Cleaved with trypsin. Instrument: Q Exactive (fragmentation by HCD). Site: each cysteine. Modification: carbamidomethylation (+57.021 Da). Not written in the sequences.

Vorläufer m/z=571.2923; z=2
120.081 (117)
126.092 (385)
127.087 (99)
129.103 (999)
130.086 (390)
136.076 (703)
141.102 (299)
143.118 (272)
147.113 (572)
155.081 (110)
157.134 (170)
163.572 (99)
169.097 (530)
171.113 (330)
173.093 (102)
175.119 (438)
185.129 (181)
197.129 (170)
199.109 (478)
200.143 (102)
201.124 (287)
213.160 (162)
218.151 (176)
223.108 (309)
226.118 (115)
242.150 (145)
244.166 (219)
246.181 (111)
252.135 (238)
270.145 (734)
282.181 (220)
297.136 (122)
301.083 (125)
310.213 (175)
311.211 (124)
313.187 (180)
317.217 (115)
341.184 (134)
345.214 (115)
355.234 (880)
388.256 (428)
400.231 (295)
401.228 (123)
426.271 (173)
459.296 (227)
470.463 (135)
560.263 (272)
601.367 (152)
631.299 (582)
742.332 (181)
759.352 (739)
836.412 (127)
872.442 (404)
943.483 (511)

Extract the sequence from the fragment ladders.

Precursor record: m/z 571.2923 | charge 2+ | neutral mass 1140.570 Da.

y series (read from the C-terminus; start 19.018, water plus a proton):
y1 175.119: +156.101 = R
y3 400.231: +225.112 = a mass that would fit P + Q
y4 560.263: +160.032 = C(+57.02)
y5 631.299: +71.036 = A
y6 759.352: +128.053 = Q
y7 872.442: +113.090 = L/I
y8 943.483: +71.041 = A
Step from the last y ion to MH+: 198.09 = a mass that would fit P + T

b series read N-terminus first; origin at a proton (1.007):
b2 199.109: +198.102 = a mass that would fit P + T
b3 270.145: +71.036 = A

From these steps alone: <198.102>ALQAC<225.112>R. Read L as L or I.

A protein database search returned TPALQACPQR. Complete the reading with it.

The gap of 198.102 is TP, calculated 198.100.
The gap of 225.112 is PQ, calculated 225.111.
Its calculated mass is 1140.571 Da, and the precursor gives 1140.570.

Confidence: confident, 99%
What each peak is: 171.113 -> a(2), 175.119 -> y(1), 199.109 -> b(2), 242.150 -> a(3), 252.135 -> b(3)-H2O, 270.145 -> b(3), 282.181 -> int PAL, 313.187 -> int ALQ, 400.231 -> y(3), 560.263 -> y(4), 631.299 -> y(5), 742.332 -> y(6)-NH3, 759.352 -> y(6), 872.442 -> y(7), 943.483 -> y(8)